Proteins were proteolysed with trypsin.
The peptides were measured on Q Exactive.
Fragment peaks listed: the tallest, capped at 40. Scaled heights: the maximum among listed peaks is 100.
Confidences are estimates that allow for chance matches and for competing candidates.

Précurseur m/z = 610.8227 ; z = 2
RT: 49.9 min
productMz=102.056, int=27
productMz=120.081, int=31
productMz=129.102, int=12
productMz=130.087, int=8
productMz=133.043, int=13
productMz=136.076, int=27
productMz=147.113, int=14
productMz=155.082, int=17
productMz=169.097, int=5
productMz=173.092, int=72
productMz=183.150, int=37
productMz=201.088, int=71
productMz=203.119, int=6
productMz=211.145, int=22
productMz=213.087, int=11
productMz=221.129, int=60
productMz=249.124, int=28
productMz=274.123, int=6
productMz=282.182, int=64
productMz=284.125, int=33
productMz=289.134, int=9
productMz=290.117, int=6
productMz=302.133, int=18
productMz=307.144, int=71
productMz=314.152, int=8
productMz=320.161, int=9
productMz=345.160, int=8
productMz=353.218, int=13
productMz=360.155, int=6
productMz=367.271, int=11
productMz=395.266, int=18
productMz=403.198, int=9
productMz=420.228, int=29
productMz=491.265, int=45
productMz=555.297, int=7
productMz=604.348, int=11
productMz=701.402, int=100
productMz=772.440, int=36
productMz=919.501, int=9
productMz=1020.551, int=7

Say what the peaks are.
immonium E = 102.056, immonium F = 120.081, y1-H2O = 129.102, y1-NH3 = 130.087, immonium C(cam) = 133.043, y1 = 147.113, internal-AP = 169.097, a2 = 173.092, internal-PI-CO = 183.150, b2 = 201.088, internal-PI = 211.145, internal-TF-CO = 221.129, internal-TF = 249.124, internal-LC[+57.0215] = 274.123, internal-API = 282.182, b3-H2O = 284.125, y2-H2O = 289.134, y2-NH3 = 290.117, b3 = 302.133, y2 = 307.144, internal-TFA = 320.161, internal-ALC[+57.0215] = 345.160, internal-APIA = 353.218, internal-PIAL = 395.266, y3-NH3 = 403.198, y3 = 420.228, y4 = 491.265, internal-PIALC[+57.0215] = 555.297, y5 = 604.348, y6 = 701.402, y7 = 772.440, y8 = 919.501, y9 = 1020.551

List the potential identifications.
AETFAPIALC[+57.0215]K [near certain, 99%]